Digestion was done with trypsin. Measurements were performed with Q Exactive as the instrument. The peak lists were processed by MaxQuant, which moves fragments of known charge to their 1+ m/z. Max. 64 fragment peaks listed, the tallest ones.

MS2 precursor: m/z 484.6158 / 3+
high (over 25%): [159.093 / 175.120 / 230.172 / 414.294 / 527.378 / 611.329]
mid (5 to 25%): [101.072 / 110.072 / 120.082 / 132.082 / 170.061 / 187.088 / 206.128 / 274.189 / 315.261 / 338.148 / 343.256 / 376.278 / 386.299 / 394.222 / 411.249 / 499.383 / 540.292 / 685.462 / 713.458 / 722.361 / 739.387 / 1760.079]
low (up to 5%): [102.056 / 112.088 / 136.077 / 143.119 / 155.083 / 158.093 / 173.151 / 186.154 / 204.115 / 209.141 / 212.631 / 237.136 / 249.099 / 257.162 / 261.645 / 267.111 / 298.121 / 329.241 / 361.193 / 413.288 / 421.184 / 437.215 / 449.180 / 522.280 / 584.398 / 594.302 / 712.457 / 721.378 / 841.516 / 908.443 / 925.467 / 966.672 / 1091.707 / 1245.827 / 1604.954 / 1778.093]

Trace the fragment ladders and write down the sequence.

Precursor neutral mass is 1450.826 Da (m/z 484.6158, charge state 3+).

Here is the y series, read from the C-terminus and starting from water plus a proton (19.018):
y1 175.120: +156.102 = R
y2 274.189: +99.069 = V
y3 411.249: +137.060 = H
y4 540.292: +129.043 = E
y5 611.329: +71.037 = A
y6 739.387: +128.058 = Q
y7 925.467: +186.080 = W
The whole peptide (MH+) lies 526.37 above the last y ion, matching a gap that this step does not resolve

b ions read from the N-terminal end; the starting point is a proton (1.007):
b1 343.256: +342.249 = L/I with the terminal +229.16
b2 414.294: +71.038 = A
b3 527.378: +113.084 = L/I
b4 713.458: +186.080 = W
b5 841.516: +128.058 = Q

(+229.16)-LALWQAEHVR, calculated mass 1450.825 Da, is the peptide that was matched. Note that the steps do not separate L from I.

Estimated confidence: 0.99
Peak identities: 175.120: y1 | 274.189: y2 | 411.249: y3 | 206.128: y3²⁺ | 540.292: y4 | 611.329: y5 | 739.387: y6 | 925.467: y7 | 343.256: b1 | 414.294: b2 | 527.378: b3 | 713.458: b4 | 841.516: b5 | 158.093: y1-NH3 | 257.162: y2-NH3 | 394.222: y3-NH3 | 522.280: y4-H2O | 261.645: y4-H2O²⁺ | 594.302: y5-NH3 | 721.378: y6-H2O | 722.361: y6-NH3 | 361.193: y6-H2O²⁺ | 908.443: y7-NH3 | 315.261: a1 | 386.299: a2 | 499.383: a3 | 685.462: a4 | 209.141: HV-CO internal | 237.136: HV internal | 249.099: EH-H2O internal | 267.111: EH internal | 338.148: AEH internal | 437.215: AEHV internal | 101.072: immonium Q | 102.056: immonium E | 110.072: immonium H | 112.088: immonium R-NH3 | 159.093: immonium W | 230.172: cleaved tag